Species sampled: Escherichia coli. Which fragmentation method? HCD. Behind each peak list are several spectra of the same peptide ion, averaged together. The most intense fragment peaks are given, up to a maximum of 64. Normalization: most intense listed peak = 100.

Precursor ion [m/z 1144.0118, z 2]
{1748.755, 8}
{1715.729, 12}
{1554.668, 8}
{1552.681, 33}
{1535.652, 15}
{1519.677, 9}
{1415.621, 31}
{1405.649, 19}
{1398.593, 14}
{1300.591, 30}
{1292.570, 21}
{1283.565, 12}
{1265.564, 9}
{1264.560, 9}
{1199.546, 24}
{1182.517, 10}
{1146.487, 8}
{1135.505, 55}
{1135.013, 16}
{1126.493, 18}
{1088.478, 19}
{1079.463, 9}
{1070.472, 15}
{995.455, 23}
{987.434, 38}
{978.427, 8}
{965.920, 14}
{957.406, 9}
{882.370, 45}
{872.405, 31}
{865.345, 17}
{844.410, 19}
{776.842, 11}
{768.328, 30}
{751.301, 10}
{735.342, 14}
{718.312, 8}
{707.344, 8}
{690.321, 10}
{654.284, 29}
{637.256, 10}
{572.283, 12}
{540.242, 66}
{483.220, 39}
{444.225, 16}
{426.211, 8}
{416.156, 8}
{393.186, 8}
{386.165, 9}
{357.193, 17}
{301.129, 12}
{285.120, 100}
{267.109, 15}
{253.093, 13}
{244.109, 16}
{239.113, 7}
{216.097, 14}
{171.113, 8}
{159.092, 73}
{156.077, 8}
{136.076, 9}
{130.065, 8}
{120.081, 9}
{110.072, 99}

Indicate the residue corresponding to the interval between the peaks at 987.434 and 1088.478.
Measured gap 101.044 versus residue mass 101.048: a match to threonine (T).

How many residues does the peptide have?
It has 20 residues.

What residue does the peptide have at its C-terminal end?
The residue is glutamate (E).

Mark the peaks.
y2+ 285.12, y3+ 386.17, y4+ 483.22, y5+ 540.24, y6+ 654.28, y7+ 768.33, y8+ 882.37, y9+ 995.46, y11+ 1199.55, y12+ 1300.59, y13+ 1415.62, y14+ 1552.68, y14++ 776.84, y15+ 1715.73, y17++ 965.92, b2+ 171.11, b3+ 357.19, b4+ 444.23, b5+ 572.28, b6+ 735.34, b7+ 872.41, b8+ 987.43, b9+ 1088.48, b11+ 1292.57, b12+ 1405.65, y2-H2O+ 267.11, y6-NH3+ 637.26, y7-NH3+ 751.30, y8-NH3+ 865.35, y9-NH3+ 978.43, y11-NH3+ 1182.52, y12-NH3+ 1283.57, y13-NH3+ 1398.59, y14-NH3+ 1535.65, y17-NH3++ 957.41, b4-H2O+ 426.21, b6-NH3+ 718.31, a6+ 707.34, a7+ 844.41, a11+ 1264.56, p-H2O++ 1135.01, p-NH3++ 1135.51, int(SQ) 216.10, int(TH) 239.11, int(GW) 244.11, int(HD) 253.09, int(YH) 301.13, int(GPTH) 393.19, int(YHD) 416.16, immonium H 110.07, immonium F 120.08, immonium Y 136.08, immonium W 159.09, a11+ iso1 1265.56

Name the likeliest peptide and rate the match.
LGWSQYHDTGFINNNGPTHE (confident)

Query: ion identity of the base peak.
The ion at m/z 285.120 is y2+, corresponding to the last 2 residues (HE), charge 1+.

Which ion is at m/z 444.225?
m/z 444.225 = b4+; the first 4 residues (LGWS), charge 1+.

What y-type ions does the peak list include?
y2, y3, y4, y5, y6, y7, y8, y9, y11, y12, y13, y14, y15 and y17.